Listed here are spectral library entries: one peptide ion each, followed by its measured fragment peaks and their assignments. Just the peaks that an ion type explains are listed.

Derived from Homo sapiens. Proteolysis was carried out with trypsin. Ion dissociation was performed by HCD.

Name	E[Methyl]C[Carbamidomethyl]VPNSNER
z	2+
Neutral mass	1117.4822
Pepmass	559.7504
276.104 ... 23 a2
286.087 ... 76 b2-H2O
304.097 ... 113 b2
350.157 ... 11 y6-NH3 2+
358.672 ... 195 y6 2+
385.155 ... 53 b3-H2O
403.167 ... 39 b3
408.204 ... 28 y7 2+
505.240 ... 19 y4
550.746 ... 16 precursor-H2O 2+
619.280 ... 21 y5
699.311 ... 29 y6-NH3
716.338 ... 1000 y6
815.405 ... 81 y7
Match probability: 0.90

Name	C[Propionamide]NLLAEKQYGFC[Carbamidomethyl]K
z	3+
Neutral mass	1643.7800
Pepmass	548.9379
120.079 ... 283 F immonium
129.102 ... 637 y1-H2O
136.075 ... 225 Y immonium
147.058 ... 330 a1
147.112 ... 320 y1
289.095 ... 440 b2
307.145 ... 326 y2
402.182 ... 415 b3
465.730 ... 186 y7 2+
511.232 ... 238 y4
530.253 ... 235 y8 2+
543.258 ... 573 precursor-NH3 3+
565.765 ... 797 y9 2+
622.310 ... 1000 y10 2+
674.304 ... 440 y5
678.854 ... 721 y11 2+
735.876 ... 238 y12 2+
785.324 ... 335 y6-NH3
1059.486 ... 287 y8
Match probability: 0.90